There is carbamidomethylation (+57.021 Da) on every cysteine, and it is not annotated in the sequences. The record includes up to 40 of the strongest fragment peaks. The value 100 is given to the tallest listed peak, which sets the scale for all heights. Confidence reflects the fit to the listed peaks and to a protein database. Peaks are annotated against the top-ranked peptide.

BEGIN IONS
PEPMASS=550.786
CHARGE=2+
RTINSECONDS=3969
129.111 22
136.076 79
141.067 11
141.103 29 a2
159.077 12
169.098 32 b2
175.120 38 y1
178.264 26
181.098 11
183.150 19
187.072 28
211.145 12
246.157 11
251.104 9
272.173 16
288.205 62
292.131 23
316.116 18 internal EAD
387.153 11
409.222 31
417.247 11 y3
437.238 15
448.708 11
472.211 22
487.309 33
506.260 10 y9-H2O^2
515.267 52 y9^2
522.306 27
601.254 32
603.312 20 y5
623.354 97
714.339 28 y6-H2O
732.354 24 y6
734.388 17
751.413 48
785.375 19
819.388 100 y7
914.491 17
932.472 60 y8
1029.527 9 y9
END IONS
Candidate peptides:
1) APLSEADIER	99%
Modifications: none; Chemical formula: C46H77N13O18; Monoisotopic mass: 1099.5510 Da; Intensity explained: 37%; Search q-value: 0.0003; Source protein: Hypothetical conserved protein (RHE_CH03143, Q2K5H7); Precursor neutral mass: 1099.557 Da; Residues whose order the peaks leave open: A6-D7, I8-E9
Looks chimeric with: ADYQTIYAR (2+, m/z 550.77): b2 187.072 | y2 246.157 | y3 409.222 | y4 522.306 | y5 623.354 | y6 751.413

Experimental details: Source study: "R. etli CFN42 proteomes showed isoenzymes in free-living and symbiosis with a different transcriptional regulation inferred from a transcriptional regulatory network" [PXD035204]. The sample was obtained from Rhizobium etli CFN 42. Sample conditions: strain: CFN42; material: bacteroids from root nodules; setting: symbiosis with Phaseolus vulgaris; time: 18 days post-inoculation. Enzymatic digestion was performed using trypsin. Peptides were fragmented with HCD and the spectra were recorded on LTQ.